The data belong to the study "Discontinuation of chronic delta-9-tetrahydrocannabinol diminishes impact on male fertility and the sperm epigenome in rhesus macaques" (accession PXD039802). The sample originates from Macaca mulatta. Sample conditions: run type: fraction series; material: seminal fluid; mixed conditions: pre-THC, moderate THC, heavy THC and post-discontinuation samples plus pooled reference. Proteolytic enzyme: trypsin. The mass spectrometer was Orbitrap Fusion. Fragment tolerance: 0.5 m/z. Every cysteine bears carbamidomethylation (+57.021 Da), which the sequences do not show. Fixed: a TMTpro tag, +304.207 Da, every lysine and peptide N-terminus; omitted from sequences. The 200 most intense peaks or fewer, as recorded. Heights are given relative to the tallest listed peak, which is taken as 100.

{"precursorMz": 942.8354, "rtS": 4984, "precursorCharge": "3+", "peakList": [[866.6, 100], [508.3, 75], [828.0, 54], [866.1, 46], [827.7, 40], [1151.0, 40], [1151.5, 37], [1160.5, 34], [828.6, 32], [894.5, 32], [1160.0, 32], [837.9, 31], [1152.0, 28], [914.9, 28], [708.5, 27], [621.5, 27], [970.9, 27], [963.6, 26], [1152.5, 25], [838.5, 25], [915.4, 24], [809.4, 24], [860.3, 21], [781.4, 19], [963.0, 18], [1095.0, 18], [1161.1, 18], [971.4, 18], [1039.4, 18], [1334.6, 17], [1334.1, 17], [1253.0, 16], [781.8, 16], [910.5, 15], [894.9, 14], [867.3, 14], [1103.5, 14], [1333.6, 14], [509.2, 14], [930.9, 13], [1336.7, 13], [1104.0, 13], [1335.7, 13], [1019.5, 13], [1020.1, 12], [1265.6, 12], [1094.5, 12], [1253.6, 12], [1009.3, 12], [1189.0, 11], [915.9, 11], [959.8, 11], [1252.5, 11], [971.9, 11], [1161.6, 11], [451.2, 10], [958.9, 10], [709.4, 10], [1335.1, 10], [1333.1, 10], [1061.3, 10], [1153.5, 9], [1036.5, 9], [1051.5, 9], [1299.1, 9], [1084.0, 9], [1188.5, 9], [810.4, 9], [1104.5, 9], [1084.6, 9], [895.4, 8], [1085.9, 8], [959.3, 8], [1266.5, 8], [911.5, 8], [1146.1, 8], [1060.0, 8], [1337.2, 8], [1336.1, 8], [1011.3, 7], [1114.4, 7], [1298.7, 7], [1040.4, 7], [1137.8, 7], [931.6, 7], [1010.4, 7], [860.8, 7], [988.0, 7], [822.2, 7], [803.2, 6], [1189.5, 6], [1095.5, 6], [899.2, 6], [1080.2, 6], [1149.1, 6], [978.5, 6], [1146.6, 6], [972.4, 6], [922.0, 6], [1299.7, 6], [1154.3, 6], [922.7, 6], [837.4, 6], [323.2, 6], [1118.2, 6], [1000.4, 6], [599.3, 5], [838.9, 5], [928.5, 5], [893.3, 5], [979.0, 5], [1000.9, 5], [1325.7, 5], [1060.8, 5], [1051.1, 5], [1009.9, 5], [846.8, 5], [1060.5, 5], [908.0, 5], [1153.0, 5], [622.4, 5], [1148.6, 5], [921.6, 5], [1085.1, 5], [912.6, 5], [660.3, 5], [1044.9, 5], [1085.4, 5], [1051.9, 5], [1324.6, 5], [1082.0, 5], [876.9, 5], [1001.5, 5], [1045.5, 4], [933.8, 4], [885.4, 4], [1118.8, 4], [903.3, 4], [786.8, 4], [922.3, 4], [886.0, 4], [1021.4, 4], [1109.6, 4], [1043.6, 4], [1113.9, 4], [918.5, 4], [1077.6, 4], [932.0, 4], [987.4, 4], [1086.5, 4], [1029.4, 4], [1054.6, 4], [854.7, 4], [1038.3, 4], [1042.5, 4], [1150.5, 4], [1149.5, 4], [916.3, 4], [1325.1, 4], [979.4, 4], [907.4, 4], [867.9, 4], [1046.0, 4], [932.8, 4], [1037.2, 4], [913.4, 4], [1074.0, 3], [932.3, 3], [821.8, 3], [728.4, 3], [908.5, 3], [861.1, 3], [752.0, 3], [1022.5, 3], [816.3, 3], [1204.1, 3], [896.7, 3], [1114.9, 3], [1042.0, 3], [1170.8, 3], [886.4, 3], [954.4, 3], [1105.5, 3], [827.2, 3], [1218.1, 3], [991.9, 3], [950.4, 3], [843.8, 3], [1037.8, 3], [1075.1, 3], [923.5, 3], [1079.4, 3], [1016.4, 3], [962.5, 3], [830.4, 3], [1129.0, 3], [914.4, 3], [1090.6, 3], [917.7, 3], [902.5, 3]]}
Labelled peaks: y1+ (451.2) | y2+ (508.3) | y3+ (621.5) | y4+ (708.5) | y5+ (809.4) | y6+ (910.5) | y7+ (1039.4) | b13++ (894.5) | b14++ (958.9) | b15++ (1009.3) | b17++ (1103.5) | b18++ (1160.5) | b18-H2O++ (1151.0) | b19++ or b8-H2O+ (1188.5) | y2+ iso1 (509.2) | y4+ iso1 (709.4) | y5+ iso1 (810.4) | y6+ iso1 (911.5) | y7+ iso1 (1040.4)
Best hit: MVN(deam)GQEELHIISMETTSIGK - fairly high, 85%; alternatively MVNGQ(deam)EELHIISMETTSIGK - very low, 10%
Localization is not certain.
Mods: deamidation on N3 | Calculated monoisotopic mass: 2825.4800 Da | Mass error: +1.5 ppm | Matched intensity: 19% | Bonds covered: 7 of 19 | Precursor neutral mass: 2825.484 Da | Order not shown by the fragments: M1-M13